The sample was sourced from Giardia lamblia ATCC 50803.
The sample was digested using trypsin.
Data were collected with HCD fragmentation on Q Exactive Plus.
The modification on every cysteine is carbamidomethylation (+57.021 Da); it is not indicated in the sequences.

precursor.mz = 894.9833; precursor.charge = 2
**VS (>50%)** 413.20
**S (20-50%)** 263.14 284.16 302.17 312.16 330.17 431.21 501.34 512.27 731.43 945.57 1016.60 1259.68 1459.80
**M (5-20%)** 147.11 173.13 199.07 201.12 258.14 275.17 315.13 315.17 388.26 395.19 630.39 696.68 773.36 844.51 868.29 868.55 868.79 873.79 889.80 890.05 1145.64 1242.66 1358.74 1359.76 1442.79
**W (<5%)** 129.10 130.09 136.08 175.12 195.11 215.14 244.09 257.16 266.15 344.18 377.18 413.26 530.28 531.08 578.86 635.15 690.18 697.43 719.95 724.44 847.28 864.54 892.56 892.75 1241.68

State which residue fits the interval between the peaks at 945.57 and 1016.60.
Here the gap is 71.03, a match for alanine (A) with its residue mass of 71.04.

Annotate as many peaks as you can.
  413.20 b4-H2O
  1259.68 y11
  512.27 b5-H2O
  431.21 b4
  330.17 b3
  731.43 y6
  1016.60 y9
  312.16 b3-H2O
  302.17 a3
  1459.80 y13
  945.57 y8
  501.34 y4
  388.26 y3
  1145.64 y10
  275.17 y2
  1358.74 y12
  773.36 b7
  630.39 y5
  258.14 y2-NH3
  173.13 internal SI-CO
  147.11 y1
  201.12 internal SI
  199.07 b2-H2O
  844.51 y7
  1242.66 y11-NH3
  1442.79 y13-NH3
  315.17 internal TVN
  315.13 internal NEA
  257.16 y2-H2O
  215.14 internal IT
  129.10 y1-H2O
  1241.68 y11-H2O
  344.18 internal LTE
  244.09 internal NE
  530.28 b5
  130.09 y1-NH3

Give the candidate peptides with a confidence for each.
* (ac)-SSITVNEATLTELLQK, probability 0.99

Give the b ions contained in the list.
b3, b4, b5 and b7.

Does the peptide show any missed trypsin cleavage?
No site was missed.